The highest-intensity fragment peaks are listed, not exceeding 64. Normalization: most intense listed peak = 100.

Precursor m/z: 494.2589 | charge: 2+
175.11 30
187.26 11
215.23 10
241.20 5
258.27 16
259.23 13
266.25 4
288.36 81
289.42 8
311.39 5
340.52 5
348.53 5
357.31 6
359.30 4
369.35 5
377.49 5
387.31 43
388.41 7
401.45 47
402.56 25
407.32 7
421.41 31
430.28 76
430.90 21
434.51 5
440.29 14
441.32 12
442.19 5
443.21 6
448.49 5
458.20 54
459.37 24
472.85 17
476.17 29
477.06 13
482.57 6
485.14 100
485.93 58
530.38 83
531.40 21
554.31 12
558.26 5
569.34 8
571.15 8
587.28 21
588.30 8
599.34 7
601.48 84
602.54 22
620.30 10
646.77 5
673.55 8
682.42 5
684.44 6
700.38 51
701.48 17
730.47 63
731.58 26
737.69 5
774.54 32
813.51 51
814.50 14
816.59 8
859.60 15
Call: GAEEAEIIR (prob. 0.99)
Chemical formula: C41H70N12O16
Calculated mass: 986.5033 Da
Intensity explained: 68%
Neutral mass: 986.503 Da
Order not fixed by the main ion series: G1-A2
Interpreted peaks: 175.11 is y1; 258.27 is b3; 288.36 is y2; 359.30 is a4; 369.35 is b4-H2O; 387.31 is b4; 388.41 is b4 13C; 401.45 is y3; 430.28 is y7++; 440.29 is b5-H2O; 458.20 is b5; 485.14 is parent-H2O++; 530.38 is y4; 531.40 is y4 13C; 569.34 is b6-H2O; 587.28 is b6; 588.30 is b6 13C; 601.48 is y5; 602.54 is y5 13C; 682.42 is b7-H2O; 700.38 is b7; 701.48 is b7 13C; 730.47 is y6; 731.58 is y6 13C; 813.51 is b8; 814.50 is b8 13C; 859.60 is y7

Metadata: Species listed for the study: Bathymodiolus thermophilus and Bathymodiolus azoricus. Recorded for this sample: material: gill tissue. Proteins were digested with trypsin. Fragment tolerance: 0.5 m/z.